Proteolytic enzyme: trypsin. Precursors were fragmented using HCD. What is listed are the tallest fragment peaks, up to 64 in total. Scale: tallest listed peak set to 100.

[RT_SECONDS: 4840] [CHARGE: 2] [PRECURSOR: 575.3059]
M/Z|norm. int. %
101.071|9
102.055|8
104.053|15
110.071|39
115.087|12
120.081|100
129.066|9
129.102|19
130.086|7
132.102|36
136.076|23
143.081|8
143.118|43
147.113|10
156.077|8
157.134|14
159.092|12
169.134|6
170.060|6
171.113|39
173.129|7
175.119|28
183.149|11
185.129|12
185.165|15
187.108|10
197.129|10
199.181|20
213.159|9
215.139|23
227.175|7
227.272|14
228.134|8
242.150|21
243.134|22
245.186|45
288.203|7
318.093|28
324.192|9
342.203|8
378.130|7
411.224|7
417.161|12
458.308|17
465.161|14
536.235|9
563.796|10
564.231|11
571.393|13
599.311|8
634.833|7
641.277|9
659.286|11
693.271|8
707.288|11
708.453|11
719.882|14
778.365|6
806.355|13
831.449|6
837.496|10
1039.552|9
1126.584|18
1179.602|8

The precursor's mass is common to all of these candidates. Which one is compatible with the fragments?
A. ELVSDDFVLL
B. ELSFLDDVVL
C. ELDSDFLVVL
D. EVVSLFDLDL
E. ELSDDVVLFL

A, namely ELVSDDFVLL.

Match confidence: 0.99
Interpreted peaks: y1 at 132.102, y2 at 245.186, b2 at 243.134, b3 at 342.203, b6 at 659.286, b7 at 806.355, y2-H2O at 227.175, b3-H2O at 324.192, b4-H2O at 411.224, b6-H2O at 641.277, a1 at 102.055, a2 at 215.139, a7 at 778.365, internal SDD at 318.093, internal DDF at 378.130, internal VSDD at 417.161, internal SDDF at 465.161, imm. F at 120.081